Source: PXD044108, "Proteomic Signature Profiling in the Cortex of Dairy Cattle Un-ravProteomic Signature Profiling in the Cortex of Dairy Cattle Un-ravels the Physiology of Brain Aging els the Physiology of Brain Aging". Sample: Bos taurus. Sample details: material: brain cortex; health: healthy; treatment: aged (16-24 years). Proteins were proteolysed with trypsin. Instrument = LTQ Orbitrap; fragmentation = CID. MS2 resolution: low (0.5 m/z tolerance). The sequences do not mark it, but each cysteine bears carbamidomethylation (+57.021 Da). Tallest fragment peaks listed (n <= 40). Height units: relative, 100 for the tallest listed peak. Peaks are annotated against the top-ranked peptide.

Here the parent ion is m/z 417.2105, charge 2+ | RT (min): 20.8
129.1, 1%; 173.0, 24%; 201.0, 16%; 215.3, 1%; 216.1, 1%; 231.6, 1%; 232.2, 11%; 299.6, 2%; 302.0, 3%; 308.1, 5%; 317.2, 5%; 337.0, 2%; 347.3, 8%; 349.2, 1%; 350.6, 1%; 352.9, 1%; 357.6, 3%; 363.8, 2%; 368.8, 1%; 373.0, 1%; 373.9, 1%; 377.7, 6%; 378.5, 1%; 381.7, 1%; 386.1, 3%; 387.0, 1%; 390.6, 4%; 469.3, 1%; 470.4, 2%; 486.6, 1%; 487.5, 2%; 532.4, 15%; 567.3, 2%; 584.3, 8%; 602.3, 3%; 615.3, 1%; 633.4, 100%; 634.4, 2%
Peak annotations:
232.2 y2
347.3 y3
532.4 y5
633.4 y6
317.2 y6++
201.0 b2
602.3 b6
584.3 b6-H2O
173.0 a2
634.4 y6 13C
Best match: TVTNADGR [98%]
Modifications: none
Theoretical neutral mass: 832.4039 Da
Explained intensity: 78%
Cleavages seen: 4 of 7
Source protein: Fibrinogen alpha chain (FGA, P02672)
Species: Bos taurus